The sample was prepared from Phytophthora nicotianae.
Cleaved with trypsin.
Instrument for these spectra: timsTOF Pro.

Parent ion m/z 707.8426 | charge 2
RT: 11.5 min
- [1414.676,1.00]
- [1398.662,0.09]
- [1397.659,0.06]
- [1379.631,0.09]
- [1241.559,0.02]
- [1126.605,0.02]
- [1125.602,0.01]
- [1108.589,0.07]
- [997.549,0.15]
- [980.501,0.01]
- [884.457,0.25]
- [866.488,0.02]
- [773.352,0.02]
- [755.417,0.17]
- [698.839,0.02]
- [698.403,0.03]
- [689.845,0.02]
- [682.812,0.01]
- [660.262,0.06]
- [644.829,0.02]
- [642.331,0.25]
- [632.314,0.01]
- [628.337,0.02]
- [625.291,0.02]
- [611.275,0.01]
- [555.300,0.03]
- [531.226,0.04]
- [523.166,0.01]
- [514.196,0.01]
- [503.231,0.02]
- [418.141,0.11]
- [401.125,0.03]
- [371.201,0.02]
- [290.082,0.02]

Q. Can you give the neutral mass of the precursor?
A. In daltons, 1413.671, from (m/z − 1.00728) × 2.

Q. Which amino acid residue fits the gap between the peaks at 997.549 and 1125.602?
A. The distance between the peaks is 128.053, which fits the residue mass of glutamine (Q), 128.059.

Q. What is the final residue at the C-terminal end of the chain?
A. The residue is arginine (R).

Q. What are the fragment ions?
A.
- precursor, 1414.676
- y6, 642.331
- y8, 884.457
- y7, 755.417
- y9, 997.549
- b3, 418.141
- y10-NH3, 1108.589
- b5, 660.262
- b4, 531.226
- y5, 555.300
- b2, 290.082
- b6, 773.352
- a4, 503.231
- precursor-H2O²⁺, 698.839
- y10, 1125.602
- y9-NH3, 980.501
- b4-NH3, 514.196

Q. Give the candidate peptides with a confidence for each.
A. C(cam)EQLEISGSHVR
Confidence: 0.99

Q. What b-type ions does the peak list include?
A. b2, b3, b4, b5 and b6.

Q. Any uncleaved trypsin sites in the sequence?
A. No missed cleavages.